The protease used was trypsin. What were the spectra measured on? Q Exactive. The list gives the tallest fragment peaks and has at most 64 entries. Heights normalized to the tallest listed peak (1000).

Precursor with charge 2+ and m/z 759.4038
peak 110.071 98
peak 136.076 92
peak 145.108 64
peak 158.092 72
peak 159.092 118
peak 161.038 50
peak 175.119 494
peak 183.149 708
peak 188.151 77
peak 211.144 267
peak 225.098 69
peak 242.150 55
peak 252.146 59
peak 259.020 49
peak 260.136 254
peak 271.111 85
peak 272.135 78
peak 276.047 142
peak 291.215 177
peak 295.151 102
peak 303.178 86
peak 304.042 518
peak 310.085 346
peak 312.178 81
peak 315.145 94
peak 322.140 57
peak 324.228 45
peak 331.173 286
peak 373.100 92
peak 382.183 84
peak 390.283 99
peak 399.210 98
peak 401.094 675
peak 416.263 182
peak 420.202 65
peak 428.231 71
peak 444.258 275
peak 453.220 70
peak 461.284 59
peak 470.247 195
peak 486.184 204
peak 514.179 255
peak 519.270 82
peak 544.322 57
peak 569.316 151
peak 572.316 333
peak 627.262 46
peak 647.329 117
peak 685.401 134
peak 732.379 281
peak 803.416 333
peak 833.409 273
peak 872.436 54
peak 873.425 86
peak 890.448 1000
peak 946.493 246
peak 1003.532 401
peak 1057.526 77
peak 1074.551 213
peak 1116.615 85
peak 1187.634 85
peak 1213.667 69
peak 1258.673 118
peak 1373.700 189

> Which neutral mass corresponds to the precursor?
With 1.00728 as the proton mass, (m/z − 1.00728) × 2 = 1516.793 Da.

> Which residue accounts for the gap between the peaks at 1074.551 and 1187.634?
The observed gap, 113.083, agrees with the residue mass of leucine or isoleucine (L/I), 113.084.

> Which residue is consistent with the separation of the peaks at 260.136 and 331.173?
Here the gap is 71.037, a match for alanine (A) with its residue mass of 71.037.

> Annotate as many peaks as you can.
{"175.119": "y1 +R", "420.202": "y3 +MN", "519.270": "y4 +V", "647.329": "y5 +Q", "833.409": "y6 +W", "946.493": "y7 +L", "1074.551": "y8 +Q", "1187.634": "y9 +L", "1258.673": "y10 +A", "260.136": "b1 +(itraq4)-D", "331.173": "b2 +A", "444.258": "b3 +L", "572.316": "b4 +Q", "685.401": "b5 +L", "158.092": "y1-NH3", "272.135": "y2-NH3", "1057.526": "y8-NH3", "303.178": "a2", "416.263": "a3", "544.322": "a4", "428.231": "internal QLW", "159.092": "Imm-W", "145.108": "tag ion"}

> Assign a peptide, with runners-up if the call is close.
(itraq4)-DALQLWQVMNR [very high]

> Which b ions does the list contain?
b1, b2, b3, b4 and b5.

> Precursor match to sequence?
Error in ppm: -0.8 (calculated m/z 759.4044).

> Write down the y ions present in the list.
y1, y3, y4, y5, y6, y7, y8, y9 and y10.

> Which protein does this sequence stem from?
Polyunsaturated fatty acid lipoxygenase ALOX15 (Alox15, P39654), residues 464 to 474.